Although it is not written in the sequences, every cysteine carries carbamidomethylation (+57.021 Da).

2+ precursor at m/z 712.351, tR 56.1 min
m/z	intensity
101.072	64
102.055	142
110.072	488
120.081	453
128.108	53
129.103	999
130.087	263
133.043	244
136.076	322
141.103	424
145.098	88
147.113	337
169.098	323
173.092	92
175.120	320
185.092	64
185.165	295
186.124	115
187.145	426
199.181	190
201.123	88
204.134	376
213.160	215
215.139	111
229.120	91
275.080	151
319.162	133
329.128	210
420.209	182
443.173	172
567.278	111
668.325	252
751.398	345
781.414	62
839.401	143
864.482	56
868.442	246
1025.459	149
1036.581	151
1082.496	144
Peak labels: y1 +K = 147.11, y2 +G = 204.13, y3 +D = 319.16, y4 +T = 420.21, y5 +F = 567.28, y6 +T = 668.33, y7 +I = 781.41, y8 +S = 868.44, b2 +PA = 169.10, b3 +C = 329.13, b4 +N = 443.17, y1-H2O = 129.10, y1-NH3 = 130.09, y2-H2O = 186.12, b8-H2O = 839.40, a2 = 141.10, int(IT-CO) = 187.15, int(IS) = 201.12, int(IT) = 215.14, int(CN) = 275.08, F immonium = 120.08, C(cam) immonium = 133.04
Ranking: {"PACNISITFTDGK": "99%"}
Elemental formula: C61H98N16O21S; Intensity explained: 64%; Protein: Vacuolar protein sorting-associated protein 26A (VPS26A, Q9FJD0); Location: 10-22; Observed mass: 1422.687 Da; Order not shown by the fragments: P1-A2

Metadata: The biological source of the sample is Arabidopsis thaliana. Experimental condition: strain: Col-0; material: roots; treatment: naphthyl acetic acid; dose: 5 µM; time: 3 days after treatment (17 days growth); medium: 0.3x Murashige and Skoog, 1% sucrose, liquid; extract: anti-GFP co-immunoprecipitation of crosslinked microsomes. enzyme=trypsin. Acquisition instrument: Q Exactive.